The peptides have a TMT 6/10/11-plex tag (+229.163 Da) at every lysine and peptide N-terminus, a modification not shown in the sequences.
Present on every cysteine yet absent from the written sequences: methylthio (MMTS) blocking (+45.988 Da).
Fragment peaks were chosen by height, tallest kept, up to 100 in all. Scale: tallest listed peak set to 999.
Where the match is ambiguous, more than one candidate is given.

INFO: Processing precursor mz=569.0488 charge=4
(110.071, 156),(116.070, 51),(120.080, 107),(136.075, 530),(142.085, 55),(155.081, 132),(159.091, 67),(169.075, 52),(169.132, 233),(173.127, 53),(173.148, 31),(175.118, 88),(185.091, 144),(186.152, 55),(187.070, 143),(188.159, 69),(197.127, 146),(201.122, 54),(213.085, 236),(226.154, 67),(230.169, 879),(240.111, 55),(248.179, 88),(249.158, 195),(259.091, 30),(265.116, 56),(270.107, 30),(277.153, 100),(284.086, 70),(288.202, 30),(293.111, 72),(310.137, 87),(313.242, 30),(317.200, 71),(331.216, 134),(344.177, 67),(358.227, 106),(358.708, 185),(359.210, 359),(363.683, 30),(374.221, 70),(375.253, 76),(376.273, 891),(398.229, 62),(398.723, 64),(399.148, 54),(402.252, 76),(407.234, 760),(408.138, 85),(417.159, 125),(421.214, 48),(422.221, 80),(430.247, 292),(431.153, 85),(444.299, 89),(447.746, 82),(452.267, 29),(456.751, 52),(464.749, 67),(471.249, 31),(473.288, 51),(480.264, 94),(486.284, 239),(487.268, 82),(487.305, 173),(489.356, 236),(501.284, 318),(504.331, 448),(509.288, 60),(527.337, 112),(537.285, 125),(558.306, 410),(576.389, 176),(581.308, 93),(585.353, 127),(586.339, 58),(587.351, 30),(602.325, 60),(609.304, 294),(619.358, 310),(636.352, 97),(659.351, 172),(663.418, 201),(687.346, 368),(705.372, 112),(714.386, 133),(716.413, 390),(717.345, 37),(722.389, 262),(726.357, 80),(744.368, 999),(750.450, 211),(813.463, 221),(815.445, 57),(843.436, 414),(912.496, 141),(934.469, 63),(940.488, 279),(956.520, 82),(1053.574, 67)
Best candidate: EAAGEGPVLYEDPPDQK
Certainty: fairly high, 90%
Other contenders: none
Mods: only the fixed ones
Formula: C95[13C]8H159N21[15N]2O34
Monoisotopic mass: 2272.1629 Da
Matched intensity: 65%
Cleavages seen: 14 of 16
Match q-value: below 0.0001
Order not fixed by the main ion series: P7-V8, Y10-E11
What each peak is: 376.273 is y1; 504.331 is y2; 619.358 is y3; 716.413 is y4; 358.708 is y4 2+; 813.463 is y5; 407.234 is y5 2+; 464.749 is y6 2+; 359.210 is b1; 430.247 is b2; 501.284 is b3; 558.306 is b4; 687.346 is b5; 744.368 is b6; 940.488 is b8; 1053.574 is b9; 487.305 is y2-NH3; 602.325 is y3-NH3; 398.229 is y5-H2O 2+; 398.723 is y5-NH3 2+; 726.357 is b6-H2O; 331.216 is a1; 402.252 is a2; 473.288 is a3; 659.351 is a5; 912.496 is a8; 155.081 is GP internal; 169.132 is PV-CO internal; 185.091 is DP-CO internal; 187.070 is GE internal; 197.127 is PV internal; 213.085 is DP internal; 249.158 is LY-CO internal; 265.116 is YE-CO internal; 277.153 is LY internal; 293.111 is YE internal; 310.137 is DPP internal; 408.138 is YED internal; 717.345 is PVLYED internal; 136.075 is imm. Y; 230.169 is intact tag

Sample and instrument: The study covers Mus musculus and Rattus norvegicus. Peptides were produced with trypsin as the protease. The peptides were measured on Q Exactive HF.